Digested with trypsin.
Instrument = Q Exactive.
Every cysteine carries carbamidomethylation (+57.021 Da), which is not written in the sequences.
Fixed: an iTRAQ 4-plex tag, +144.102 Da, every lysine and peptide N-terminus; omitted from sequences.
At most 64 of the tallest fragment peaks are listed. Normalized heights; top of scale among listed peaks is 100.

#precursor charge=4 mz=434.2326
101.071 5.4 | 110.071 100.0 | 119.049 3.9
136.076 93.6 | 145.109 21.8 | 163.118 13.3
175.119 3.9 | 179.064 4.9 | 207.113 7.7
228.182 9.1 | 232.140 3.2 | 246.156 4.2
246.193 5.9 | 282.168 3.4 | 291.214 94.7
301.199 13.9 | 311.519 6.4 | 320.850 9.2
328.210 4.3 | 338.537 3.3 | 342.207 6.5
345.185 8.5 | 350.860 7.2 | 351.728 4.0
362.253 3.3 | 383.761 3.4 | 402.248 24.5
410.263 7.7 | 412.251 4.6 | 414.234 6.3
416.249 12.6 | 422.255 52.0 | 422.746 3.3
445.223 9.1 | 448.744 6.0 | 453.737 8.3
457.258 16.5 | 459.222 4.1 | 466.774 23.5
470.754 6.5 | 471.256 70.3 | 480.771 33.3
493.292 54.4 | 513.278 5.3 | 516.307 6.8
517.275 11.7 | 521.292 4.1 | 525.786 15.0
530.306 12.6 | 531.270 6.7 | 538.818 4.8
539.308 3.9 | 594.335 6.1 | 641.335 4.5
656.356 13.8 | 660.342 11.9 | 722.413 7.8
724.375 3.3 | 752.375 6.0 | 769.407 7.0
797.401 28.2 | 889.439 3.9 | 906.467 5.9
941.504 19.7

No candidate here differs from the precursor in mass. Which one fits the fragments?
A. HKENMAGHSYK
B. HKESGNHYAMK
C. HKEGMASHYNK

The answer is B.

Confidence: 99%
Fragment assignments: 110.071: imm H, 291.214: y1, 136.076: imm Y, 471.256: b6++, 493.292: y3, 422.255: y2, 402.248: int KE, 145.109: cleaved tag, 941.504: b6, 656.356: y4, 531.270: b7-NH3++, 342.207: b3++, 414.234: b5++, 282.168: b1